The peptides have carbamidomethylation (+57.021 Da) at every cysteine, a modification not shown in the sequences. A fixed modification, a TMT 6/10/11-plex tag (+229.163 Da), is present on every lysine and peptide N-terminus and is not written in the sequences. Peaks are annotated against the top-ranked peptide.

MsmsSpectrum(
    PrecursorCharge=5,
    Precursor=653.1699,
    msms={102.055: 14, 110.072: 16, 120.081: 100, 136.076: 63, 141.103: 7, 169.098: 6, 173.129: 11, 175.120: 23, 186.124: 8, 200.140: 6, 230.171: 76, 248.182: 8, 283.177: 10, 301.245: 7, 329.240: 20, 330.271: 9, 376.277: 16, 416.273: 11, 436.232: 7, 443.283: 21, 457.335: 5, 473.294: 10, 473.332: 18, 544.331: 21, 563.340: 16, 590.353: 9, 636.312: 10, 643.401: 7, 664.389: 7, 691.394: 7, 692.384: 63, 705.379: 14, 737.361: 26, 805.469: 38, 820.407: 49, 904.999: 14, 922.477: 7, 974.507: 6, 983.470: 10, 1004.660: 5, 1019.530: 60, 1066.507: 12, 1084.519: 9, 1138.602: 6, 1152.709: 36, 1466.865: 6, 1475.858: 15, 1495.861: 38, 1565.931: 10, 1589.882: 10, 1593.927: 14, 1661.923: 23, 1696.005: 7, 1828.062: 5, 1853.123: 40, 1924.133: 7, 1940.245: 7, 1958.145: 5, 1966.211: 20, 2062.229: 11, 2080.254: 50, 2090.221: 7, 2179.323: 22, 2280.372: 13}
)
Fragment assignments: 102.055 is imm. E, 110.072 is imm. H, 120.081 is imm. F, 136.076 is imm. Y, 175.120 is y1, 230.171 is whole tag, 301.245 is a1, 329.240 is b1, 443.283 is b2, 590.353 is b3, 643.401 is GLKD internal, 705.379 is b4, 820.407 is b5, 983.470 is b6, 1066.507 is b7-H2O, 1084.519 is b7, 1152.709 is y7, 2062.229 is y14-NH3
Interpretation: VNFDDYTVNLGGLKDHIKEIQR [probable]
PTMs: only the fixed ones; Theoretical neutral mass: 3260.8126 Da; Precursor mass error: +0.2 ppm; Share of listed intensity explained: 41%; Bonds covered: 9 of 21; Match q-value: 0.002; From protein: Glutamine--fructose-6-phosphate aminotransferase [isomerizing] 1 (GFPT1, Q06210); Protein positions: 362-383; Taxon: Homo sapiens; Precursor neutral mass: 3260.813 Da; Order not shown by the fragments: V8-D15, H16-Q21

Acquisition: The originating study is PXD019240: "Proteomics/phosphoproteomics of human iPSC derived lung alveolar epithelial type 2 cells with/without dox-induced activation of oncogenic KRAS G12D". The analysed material came from Homo sapiens. The sample: strain: iPSC line with NKX2-1 GFP and SFTPC tdTomato reporters; material: iPSC-derived alveolar epithelial type 2 cells; genotype: doxycycline-inducible KRAS G12D in AAVS1; extract: whole proteome; tmt mix: doxycycline vs vehicle. Digestion was done with trypsin. Note that the instrument was Q Exactive HF-X. Processing: isotope clusters collapsed and converted to charge 1; other peaks left as measured.